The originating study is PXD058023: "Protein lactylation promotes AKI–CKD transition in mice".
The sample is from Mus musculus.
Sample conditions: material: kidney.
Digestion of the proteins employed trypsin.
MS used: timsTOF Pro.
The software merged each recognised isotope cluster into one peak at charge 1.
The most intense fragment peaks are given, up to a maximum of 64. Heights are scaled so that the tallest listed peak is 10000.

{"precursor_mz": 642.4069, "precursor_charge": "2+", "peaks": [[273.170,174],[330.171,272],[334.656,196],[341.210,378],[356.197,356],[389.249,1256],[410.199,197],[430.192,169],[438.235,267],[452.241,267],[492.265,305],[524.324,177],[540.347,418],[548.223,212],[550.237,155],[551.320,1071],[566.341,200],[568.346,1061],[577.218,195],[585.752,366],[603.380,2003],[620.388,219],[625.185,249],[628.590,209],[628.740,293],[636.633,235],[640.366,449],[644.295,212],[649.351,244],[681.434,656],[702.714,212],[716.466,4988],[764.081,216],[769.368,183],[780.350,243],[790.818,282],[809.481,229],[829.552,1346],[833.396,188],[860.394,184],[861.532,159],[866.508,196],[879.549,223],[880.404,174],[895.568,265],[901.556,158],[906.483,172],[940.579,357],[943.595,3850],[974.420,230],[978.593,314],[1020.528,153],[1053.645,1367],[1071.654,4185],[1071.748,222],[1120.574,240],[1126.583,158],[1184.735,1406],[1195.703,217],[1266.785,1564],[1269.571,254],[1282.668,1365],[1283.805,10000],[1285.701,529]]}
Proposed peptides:
  VLQNIIK[hydroxyisobutyryl]TLR (fairly high, 90%)
Formula: C58H106N16O16
Matched intensity: 70%
Bonds covered: 7 of 9
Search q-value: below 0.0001
Ions assigned:
y3: 389.249
b4-NH3: 438.235
b5-NH3: 551.320
b5: 568.346
y4: 603.380
b6: 681.434
y5: 716.466
y6: 829.552
b7: 895.568
y7: 943.595
b8-H2O: 978.593
y8-H2O: 1053.645
y8: 1071.654
y9: 1184.735
parent: 1283.805